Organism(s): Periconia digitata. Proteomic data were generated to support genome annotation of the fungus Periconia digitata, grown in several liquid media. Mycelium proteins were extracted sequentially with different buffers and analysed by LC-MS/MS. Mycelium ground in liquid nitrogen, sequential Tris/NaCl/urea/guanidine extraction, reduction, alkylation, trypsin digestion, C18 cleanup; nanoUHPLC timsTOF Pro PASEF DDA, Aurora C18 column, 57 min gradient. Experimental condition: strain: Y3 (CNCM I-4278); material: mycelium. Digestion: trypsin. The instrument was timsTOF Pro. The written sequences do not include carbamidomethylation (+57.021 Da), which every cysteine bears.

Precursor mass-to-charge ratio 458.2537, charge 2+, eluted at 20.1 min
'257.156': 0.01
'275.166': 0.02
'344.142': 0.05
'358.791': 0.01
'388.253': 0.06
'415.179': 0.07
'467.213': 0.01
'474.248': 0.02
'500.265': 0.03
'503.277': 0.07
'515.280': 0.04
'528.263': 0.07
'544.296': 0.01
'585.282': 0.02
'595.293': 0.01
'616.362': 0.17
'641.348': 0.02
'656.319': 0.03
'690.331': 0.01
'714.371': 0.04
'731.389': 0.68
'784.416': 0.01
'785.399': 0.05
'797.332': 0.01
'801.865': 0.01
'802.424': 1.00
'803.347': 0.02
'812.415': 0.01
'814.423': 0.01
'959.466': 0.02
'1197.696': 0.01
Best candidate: LADLDLQK [99%]
Modifications: none
Chemical formula: C40H70N10O14
Calculated mass: 914.5073 Da
Mass error: -15.8 ppm
Share of listed intensity explained: 88%
Bond coverage: 6 of 7
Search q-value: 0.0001
Stretches of unproven order: Q7-K8
Fragment ions: 275.166 y2 | 344.142 int(DLD) | 388.253 y3 | 415.179 int(ADLD) | 500.265 a5 | 503.277 y4 | 528.263 b5 | 616.362 y5 | 641.348 b6 | 731.389 y6 | 784.416 y7-18 | 785.399 y7-17 | 802.424 y7